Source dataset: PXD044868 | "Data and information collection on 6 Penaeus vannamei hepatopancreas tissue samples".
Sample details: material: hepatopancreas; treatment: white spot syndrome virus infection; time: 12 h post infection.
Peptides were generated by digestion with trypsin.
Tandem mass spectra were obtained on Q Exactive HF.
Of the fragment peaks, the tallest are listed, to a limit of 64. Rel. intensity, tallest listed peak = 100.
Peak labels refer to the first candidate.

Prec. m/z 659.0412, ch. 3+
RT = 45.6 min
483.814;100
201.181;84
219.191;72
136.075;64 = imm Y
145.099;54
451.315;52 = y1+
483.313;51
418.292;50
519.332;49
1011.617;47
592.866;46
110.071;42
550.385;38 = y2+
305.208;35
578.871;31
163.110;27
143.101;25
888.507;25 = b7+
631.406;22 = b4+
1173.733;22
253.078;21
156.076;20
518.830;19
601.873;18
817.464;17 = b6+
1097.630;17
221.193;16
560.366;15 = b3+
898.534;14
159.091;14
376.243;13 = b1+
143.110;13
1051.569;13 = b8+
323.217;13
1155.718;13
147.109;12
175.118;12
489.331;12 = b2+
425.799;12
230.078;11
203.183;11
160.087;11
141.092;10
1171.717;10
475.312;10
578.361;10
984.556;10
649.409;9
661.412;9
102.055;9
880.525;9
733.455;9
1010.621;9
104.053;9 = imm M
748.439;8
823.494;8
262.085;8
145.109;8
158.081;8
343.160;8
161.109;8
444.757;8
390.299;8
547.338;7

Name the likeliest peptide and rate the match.
(+304.21)-ALAAAN(+0.98)AYM(+15.99)NIVK(+304.21) - almost certain